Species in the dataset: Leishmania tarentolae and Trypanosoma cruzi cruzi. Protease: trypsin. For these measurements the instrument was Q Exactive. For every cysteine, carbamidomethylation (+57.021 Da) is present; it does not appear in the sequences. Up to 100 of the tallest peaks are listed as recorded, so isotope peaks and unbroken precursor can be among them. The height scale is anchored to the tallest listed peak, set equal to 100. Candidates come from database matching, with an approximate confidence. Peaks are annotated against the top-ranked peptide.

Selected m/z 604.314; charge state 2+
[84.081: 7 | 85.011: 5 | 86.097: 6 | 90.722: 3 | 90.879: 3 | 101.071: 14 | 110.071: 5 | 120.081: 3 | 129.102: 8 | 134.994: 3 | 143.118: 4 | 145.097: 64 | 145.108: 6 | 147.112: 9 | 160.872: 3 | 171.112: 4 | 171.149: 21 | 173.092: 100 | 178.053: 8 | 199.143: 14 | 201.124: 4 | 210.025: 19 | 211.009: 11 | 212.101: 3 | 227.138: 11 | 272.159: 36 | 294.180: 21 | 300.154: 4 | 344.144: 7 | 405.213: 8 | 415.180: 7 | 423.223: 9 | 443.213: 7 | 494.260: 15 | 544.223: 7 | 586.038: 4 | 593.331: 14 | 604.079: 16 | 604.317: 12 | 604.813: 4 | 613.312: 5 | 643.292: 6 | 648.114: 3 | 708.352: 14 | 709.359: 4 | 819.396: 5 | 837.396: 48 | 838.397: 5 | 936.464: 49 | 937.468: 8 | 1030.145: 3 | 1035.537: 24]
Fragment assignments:
147.112 → y1 +K
294.180 → y2 +F
423.223 → y3 +E
494.260 → y4 +A
593.331 → y5 +V
708.352 → y6 +D
837.396 → y7 +E
936.464 → y8 +V
1035.537 → y9 +V
173.092 → b2 +TA
272.159 → b3 +V
129.102 → y1-H2O
405.213 → y3-H2O
145.097 → a2
604.317 → precursor^2
143.118 → internal AV-CO
171.112 → internal AV
171.149 → internal VV-CO
199.143 → internal VV
300.154 → internal VAE
344.144 → internal VED
415.180 → internal EDVA
443.213 → internal VVED
84.081 → K-NH3 immonium
120.081 → F immonium
604.813 → precursor^2+i
709.359 → y6+i
838.397 → y7+i
937.468 → y8+i
Possible sequences:
* TAVVEDVAEFK (confidence 99%)
Modified residues: none; Elemental formula: C54H86N12O19; Calculated mass: 1206.6132 Da; Matched intensity: 78%; Bond coverage: 9 of 10